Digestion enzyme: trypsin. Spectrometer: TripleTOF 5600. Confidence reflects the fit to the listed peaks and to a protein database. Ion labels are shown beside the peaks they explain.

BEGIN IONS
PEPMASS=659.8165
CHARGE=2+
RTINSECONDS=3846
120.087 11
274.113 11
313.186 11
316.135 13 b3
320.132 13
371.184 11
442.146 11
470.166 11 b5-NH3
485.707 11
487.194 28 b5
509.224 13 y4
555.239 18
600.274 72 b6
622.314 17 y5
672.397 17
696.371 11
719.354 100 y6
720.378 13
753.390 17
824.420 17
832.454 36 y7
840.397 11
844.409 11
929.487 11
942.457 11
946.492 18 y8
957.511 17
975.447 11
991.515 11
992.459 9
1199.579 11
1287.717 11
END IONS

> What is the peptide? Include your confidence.
[Gln->pyro-Glu]-QGFGNLPIC[Carbamidomethyl]MAK
Estimated confidence: very strong, 99%

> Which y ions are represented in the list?
y4, y5, y6, y7 and y8.